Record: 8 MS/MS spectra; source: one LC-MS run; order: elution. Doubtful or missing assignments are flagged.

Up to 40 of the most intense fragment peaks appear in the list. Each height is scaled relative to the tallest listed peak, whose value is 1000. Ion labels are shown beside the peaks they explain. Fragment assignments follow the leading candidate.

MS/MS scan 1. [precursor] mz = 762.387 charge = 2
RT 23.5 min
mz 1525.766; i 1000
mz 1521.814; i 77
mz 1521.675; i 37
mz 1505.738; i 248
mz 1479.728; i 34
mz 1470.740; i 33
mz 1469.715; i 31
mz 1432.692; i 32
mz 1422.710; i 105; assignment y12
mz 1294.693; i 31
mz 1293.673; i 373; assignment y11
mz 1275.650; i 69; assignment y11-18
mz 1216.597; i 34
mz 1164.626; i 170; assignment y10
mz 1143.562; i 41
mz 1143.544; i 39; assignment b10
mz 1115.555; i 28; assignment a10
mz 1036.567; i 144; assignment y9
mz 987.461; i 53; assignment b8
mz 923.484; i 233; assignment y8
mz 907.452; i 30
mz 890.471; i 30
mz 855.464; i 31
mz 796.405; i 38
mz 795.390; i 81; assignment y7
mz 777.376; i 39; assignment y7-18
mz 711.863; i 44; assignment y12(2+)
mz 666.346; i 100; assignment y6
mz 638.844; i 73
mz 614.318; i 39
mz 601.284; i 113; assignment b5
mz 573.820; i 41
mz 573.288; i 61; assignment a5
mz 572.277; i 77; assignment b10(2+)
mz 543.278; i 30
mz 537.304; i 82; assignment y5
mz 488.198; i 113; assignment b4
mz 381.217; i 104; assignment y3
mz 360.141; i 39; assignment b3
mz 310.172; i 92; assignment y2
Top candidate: TEEQLKEEGVAYK
Est. probability: 99%

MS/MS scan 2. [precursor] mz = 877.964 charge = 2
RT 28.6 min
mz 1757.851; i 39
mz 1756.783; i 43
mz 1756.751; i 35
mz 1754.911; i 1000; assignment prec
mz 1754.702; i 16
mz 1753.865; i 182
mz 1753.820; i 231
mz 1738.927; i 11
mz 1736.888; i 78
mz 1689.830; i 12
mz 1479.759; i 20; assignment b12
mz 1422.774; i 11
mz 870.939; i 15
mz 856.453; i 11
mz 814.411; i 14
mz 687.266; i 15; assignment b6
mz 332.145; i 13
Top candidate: TNNNQDKFLYKIEK
Est. probability: 60%

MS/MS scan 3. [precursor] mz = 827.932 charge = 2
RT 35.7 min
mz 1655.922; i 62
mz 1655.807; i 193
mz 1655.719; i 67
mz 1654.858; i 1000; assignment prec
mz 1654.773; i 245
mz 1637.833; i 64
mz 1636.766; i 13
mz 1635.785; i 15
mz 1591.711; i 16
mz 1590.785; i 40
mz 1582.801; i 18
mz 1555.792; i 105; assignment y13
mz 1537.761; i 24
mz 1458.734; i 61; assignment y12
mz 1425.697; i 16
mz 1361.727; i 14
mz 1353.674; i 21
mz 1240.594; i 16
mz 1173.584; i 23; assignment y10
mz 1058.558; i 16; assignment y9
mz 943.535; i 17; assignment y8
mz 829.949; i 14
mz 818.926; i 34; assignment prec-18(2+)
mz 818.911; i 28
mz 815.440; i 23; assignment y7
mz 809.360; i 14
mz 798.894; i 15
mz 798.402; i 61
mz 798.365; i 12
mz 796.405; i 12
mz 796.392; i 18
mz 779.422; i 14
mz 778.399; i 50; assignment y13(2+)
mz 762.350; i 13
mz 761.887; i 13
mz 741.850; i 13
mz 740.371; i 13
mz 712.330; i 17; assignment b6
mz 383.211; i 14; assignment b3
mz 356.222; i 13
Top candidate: VPWVDDKGEIQVNR
Est. probability: 99%

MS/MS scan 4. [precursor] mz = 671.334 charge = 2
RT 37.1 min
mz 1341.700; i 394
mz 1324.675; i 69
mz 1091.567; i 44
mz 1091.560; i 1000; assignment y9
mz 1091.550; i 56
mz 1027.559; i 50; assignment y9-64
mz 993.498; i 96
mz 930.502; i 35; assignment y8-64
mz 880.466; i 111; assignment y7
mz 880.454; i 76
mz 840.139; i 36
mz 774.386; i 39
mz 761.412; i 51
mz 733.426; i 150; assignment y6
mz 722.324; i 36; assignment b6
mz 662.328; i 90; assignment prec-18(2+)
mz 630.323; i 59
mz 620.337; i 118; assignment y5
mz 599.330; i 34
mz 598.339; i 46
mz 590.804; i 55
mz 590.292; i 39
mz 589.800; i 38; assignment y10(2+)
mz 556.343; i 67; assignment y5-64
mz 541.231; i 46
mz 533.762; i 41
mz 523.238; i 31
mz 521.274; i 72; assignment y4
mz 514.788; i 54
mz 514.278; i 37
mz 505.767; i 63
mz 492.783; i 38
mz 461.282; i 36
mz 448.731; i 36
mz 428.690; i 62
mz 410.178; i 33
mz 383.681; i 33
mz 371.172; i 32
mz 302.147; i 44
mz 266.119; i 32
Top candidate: YSPNM[+15.9949]IVM[+15.9949]NLK
Est. probability: 99%

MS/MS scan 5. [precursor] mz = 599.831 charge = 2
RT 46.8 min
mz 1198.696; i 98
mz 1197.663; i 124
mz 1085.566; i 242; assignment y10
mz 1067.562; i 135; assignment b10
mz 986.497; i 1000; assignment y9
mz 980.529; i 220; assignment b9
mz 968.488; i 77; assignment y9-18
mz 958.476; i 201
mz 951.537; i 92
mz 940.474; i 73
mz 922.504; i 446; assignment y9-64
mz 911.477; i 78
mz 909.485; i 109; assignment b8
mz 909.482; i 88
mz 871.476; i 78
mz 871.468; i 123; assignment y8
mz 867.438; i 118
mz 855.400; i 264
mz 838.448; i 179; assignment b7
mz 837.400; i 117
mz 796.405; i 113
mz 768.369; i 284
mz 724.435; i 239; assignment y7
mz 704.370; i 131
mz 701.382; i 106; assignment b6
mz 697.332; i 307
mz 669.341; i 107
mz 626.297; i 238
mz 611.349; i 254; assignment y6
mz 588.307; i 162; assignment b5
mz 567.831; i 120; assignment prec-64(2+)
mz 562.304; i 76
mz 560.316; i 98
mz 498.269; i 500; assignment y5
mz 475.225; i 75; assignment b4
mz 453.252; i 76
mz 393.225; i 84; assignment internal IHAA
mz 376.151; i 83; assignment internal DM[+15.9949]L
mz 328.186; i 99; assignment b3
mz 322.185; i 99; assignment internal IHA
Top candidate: LVDM[+15.9949]LIHAASL
Est. probability: 99%

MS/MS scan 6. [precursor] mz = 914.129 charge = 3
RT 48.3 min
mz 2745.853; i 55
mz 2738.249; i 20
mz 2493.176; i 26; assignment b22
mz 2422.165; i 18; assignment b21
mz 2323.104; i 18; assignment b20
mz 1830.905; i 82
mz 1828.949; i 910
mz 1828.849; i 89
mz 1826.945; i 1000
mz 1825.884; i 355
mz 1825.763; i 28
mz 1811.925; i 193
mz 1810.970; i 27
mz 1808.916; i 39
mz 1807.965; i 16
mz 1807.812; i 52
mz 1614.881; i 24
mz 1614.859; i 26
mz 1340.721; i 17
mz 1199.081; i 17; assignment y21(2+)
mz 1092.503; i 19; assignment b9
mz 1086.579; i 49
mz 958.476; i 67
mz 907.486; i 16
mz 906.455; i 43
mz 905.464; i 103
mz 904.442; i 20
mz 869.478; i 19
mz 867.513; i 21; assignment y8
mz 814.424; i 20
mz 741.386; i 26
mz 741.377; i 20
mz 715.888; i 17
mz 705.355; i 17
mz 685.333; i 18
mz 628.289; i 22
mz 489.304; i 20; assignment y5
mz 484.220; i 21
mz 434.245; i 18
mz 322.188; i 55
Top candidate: KSQVEEYLDFYEGEGVQHIAVATK
Est. probability: 90%

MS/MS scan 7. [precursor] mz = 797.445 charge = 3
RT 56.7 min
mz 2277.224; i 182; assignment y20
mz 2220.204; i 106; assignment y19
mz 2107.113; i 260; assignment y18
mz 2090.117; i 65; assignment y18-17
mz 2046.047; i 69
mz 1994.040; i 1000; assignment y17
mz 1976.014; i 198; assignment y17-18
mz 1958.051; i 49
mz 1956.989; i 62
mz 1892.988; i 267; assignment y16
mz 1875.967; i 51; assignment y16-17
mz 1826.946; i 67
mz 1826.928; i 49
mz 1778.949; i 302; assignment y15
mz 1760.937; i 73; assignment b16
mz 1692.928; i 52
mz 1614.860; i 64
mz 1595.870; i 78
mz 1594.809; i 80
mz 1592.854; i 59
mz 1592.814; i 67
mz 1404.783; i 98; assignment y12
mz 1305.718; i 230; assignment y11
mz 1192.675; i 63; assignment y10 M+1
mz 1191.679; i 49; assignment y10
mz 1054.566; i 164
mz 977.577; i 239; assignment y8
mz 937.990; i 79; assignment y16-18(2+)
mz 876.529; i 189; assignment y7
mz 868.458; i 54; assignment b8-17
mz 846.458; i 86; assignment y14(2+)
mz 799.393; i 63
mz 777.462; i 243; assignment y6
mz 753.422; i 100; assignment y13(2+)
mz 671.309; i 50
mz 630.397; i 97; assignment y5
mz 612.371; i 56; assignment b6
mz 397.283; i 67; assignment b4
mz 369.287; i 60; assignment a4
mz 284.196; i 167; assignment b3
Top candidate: LGLITNSWTVNDVTVFNQLKK
Est. probability: 99%

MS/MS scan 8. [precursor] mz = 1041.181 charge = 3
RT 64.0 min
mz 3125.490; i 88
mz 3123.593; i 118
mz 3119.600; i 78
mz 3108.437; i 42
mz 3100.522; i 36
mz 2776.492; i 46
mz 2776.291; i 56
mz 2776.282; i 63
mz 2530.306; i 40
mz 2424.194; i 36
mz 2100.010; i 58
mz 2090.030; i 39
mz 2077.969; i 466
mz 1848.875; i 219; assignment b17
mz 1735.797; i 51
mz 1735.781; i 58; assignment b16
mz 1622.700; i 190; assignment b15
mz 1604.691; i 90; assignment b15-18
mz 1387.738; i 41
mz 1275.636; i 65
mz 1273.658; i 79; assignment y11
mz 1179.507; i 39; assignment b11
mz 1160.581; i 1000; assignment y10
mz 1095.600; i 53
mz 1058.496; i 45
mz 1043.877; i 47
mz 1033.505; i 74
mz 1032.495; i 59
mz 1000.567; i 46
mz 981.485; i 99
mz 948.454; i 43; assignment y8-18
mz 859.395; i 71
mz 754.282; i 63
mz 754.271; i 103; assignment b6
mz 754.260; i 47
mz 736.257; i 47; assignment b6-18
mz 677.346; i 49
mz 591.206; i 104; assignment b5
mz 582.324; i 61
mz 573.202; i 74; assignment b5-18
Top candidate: EAM[+15.9949]NEYPASAVIENSLIIPPC[+57.0215]FIGENVK
Est. probability: 90%

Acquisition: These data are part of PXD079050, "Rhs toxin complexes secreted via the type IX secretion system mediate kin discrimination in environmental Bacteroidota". The sample comes from Chryseobacterium nematophagum. The sample: material: culture supernatant (secreted proteins); time: overnight culture; extract: TCA precipitation. The sample was digested using trypsin. Measurements were performed with timsTOF HT as the instrument.